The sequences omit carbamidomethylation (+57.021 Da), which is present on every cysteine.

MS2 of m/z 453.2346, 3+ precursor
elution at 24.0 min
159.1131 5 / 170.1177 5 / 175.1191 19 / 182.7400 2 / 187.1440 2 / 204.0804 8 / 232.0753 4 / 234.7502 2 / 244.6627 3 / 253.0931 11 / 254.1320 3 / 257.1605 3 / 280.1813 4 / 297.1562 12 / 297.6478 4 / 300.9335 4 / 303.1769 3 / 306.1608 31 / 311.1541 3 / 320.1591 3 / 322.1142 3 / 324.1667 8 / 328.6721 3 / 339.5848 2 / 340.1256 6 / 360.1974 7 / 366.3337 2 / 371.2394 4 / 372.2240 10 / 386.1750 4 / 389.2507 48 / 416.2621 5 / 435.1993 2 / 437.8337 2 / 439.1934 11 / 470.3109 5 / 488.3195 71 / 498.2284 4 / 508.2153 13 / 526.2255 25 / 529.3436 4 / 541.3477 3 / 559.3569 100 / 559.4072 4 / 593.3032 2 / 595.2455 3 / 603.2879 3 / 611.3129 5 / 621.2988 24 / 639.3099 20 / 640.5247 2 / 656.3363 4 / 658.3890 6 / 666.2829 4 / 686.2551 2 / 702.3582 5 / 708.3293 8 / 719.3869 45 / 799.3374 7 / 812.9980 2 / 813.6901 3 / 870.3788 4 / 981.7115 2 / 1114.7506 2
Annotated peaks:
y1+ +R 175.1191
y2+ +K[hydroxyisobutyryl] 389.2507
y3+ +V 488.3195
y3++ 244.6627
y4+ +A 559.3569
y4++ 280.1813
y5+ +C 719.3869
y5++ 360.1974
b3+ +SVH 324.1667
b4+ +D 439.1934
b5+ +S 526.2255
b6+ +L 639.3099
b6++ 320.1591
b7+ +C 799.3374
b8+ +A 870.3788
y2-H2O+ 371.2394
y2-NH3+ 372.2240
y3-H2O+ 470.3109
y4-H2O+ 541.3477
y5-NH3+ 702.3582
b5-H2O+ 508.2153
b6-H2O+ 621.2988
b6-H2O++ 311.1541
a2+ 159.1131
a5+ 498.2284
a6+ 611.3129
internal CA-CO 204.0804
internal CA 232.0753
internal HD 253.0931
internal HDS-H2O 322.1142
internal HDS 340.1256
What it could be: {"SVHDSLCAVK[hydroxyisobutyryl]R": 0.90}
PTMs: hydroxyisobutyrylation on K10
Molecular formula: C56H96N18O19S
Calculated mass: 1356.6820 Da
Precursor mass error: -0.0 ppm
Explained intensity: 77%
Cleavages seen: 8 of 10
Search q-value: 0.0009
Neutral mass: 1356.682 Da

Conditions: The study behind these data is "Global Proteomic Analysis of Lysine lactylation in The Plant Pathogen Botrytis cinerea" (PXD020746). Mycelia grown in YEPD, lysed in urea buffer, TCA/acetone precipitated, trypsin digested, high-pH reverse-phase fractionated, anti-lactyllysine immunoaffinity enriched; nanoLC C18 reversed-phase, Q Exactive Orbitrap data-dependent MS/MS. The sample: organism: Botrytis cinerea; strain: B05.10; material: mycelium; genotype: wild type; medium: YEPD; extract: anti-lactyllysine enriched tryptic peptides. Protein digestion was performed with trypsin. Acquisition: HCD on Q Exactive HF.